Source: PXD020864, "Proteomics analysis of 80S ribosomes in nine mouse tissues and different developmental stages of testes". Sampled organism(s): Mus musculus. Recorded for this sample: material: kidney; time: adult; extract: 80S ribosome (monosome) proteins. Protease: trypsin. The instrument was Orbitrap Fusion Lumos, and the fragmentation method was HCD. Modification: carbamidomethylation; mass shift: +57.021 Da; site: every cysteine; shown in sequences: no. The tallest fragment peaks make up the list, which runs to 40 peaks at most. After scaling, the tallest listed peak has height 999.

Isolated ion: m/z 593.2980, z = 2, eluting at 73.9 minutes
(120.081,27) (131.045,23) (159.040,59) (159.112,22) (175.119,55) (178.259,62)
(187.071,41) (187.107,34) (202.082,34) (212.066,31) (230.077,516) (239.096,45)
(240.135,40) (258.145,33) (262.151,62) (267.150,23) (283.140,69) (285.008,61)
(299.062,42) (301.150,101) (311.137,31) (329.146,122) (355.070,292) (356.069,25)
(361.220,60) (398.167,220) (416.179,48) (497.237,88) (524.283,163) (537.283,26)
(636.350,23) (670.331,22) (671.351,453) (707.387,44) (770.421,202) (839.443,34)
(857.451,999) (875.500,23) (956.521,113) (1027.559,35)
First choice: (carb)-DAVSVFYVSR, probability 0.85
Modifications: carbamylation on the N-terminus
Molecular formula: C53H80N14O17
Error: -1.0 ppm
Cleavages seen: 9 of 9
From protein: Long-chain fatty acid transport protein 2 (Slc27a2, O35488)
Species: Mus musculus
Order not shown by the fragments: none
Explained peaks: 120.081 is imm. F, 131.045 is a1+, 159.040 is b1+, 159.112 is int VS-CO, 175.119 is y1+, 187.107 is int VS, 202.082 is a2+, 212.066 is b2-H2O+, 230.077 is b2+, 240.135 is int AVS-H2O, 258.145 is int AVS, 262.151 is y2+, 301.150 is a3+, 311.137 is b3-H2O+, 329.146 is b3+, 361.220 is y3+, 398.167 is b4-H2O+, 416.179 is b4+, 497.237 is b5-H2O+, 524.283 is y4+, 671.351 is y5+, 770.421 is y6+, 839.443 is y7-H2O+, 857.451 is y7+, 956.521 is y8+, 1027.559 is y9+